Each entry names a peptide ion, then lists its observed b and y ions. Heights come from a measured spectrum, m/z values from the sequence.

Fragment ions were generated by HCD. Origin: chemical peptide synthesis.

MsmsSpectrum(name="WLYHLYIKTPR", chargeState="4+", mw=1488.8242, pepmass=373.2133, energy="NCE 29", peak_list=[
    (136.589,8,"y2^2"),
    (175.119,34,"y1"),
    (187.113,7,"y3^2"),
    (272.172,95,"y2"),
    (307.703,1,"y5^2"),
    (343.206,4,"y8^3"),
    (373.219,100,"y3"),
    (389.235,4,"y6^2"),
    (397.561,2,"y9^3"),
    (435.256,2,"y10^3"),
    (445.777,8,"y7^2"),
    (501.314,31,"y4"),
    (514.306,18,"y8^2"),
    (595.838,8,"y9^2"),
    (614.398,16,"y5"),
    (777.462,25,"y6"),
    (890.546,12,"y7")
])

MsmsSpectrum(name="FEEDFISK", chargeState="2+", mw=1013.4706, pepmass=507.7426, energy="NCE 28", peak_list=[
    (147.113,5,"y1"),
    (234.145,22,"y2"),
    (277.118,41,"b2"),
    (347.229,7,"y3"),
    (406.161,3,"b3"),
    (494.297,10,"y4"),
    (521.188,5,"b4"),
    (609.324,14,"y5"),
    (668.256,2,"b5"),
    (738.367,100,"y6"),
    (867.409,51,"y7")
])

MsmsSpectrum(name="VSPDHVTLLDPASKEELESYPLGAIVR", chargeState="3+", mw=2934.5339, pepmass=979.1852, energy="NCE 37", peak_list=[
    (175.119,27,"y1"),
    (187.108,5,"b2"),
    (274.187,8,"y2"),
    (284.160,2,"b3"),
    (363.237,2,"y7^2"),
    (387.271,6,"y3"),
    (458.309,5,"y4"),
    (515.330,18,"y5"),
    (536.246,35,"b5"),
    (539.282,2,"b10^2"),
    (628.414,8,"y6"),
    (635.315,25,"b6"),
    (725.467,100,"y7"),
    (736.362,10,"b7"),
    (795.412,3,"b15^2"),
    (802.438,4,"y14^2"),
    (845.954,2,"y15^2"),
    (849.446,13,"b8"),
    (888.530,32,"y8"),
    (929.999,12,"y17^2"),
    (962.531,12,"b9"),
    (975.562,60,"y9"),
    (987.513,2,"y18^2"),
    (1077.557,23,"b10"),
    (1104.605,47,"y10"),
    (1151.120,2,"y21^2"),
    (1200.655,2,"y22^2"),
    (1217.689,31,"y11"),
    (1346.731,24,"y12"),
    (1475.774,24,"y13"),
    (1603.869,3,"y14"),
    (1690.901,4,"y15"),
    (1858.991,4,"y17")
])

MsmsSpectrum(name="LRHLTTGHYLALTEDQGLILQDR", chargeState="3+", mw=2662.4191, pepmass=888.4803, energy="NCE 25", peak_list=[
    (175.119,10,"y1"),
    (290.146,14,"y2"),
    (418.204,21,"y3"),
    (458.759,24,"b8^2"),
    (531.289,45,"y4"),
    (540.291,45,"b9^2"),
    (596.833,57,"b10^2"),
    (632.352,100,"b11^2"),
    (644.373,36,"y5"),
    (688.893,88,"b12^2"),
    (739.417,31,"b13^2"),
    (757.457,10,"y6"),
    (803.939,19,"b14^2"),
    (814.478,36,"y7"),
    (861.452,33,"b15^2"),
    (874.465,7,"y15^2"),
    (916.511,7,"b8"),
    (925.481,43,"b16^2"),
    (942.537,26,"y8"),
    (953.992,21,"b17^2"),
    (1010.534,31,"b18^2"),
    (1057.564,40,"y9"),
    (1067.076,36,"b19^2"),
    (1123.618,14,"b20^2"),
    (1186.606,31,"y10"),
    (1287.654,50,"y11"),
    (1400.738,33,"y12"),
    (1471.775,24,"y13"),
    (1584.859,14,"y14")
])

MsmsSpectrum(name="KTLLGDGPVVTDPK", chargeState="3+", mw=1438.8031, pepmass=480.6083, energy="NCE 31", peak_list=[
    (147.113,10,"y1"),
    (230.150,1,"b2"),
    (244.166,100,"y2"),
    (314.687,1,"b6^2"),
    (343.198,2,"b7^2"),
    (343.234,3,"b3"),
    (359.193,4,"y3"),
    (378.219,4,"y7^2"),
    (391.724,2,"b8^2"),
    (456.318,7,"b4"),
    (460.240,19,"y4"),
    (513.340,3,"b5"),
    (559.309,48,"y5"),
    (628.366,6,"b6"),
    (658.377,18,"y6"),
    (685.388,46,"b7"),
    (755.430,4,"y7"),
    (812.451,1,"y8"),
    (881.509,17,"b9"),
    (980.578,1,"b10")
])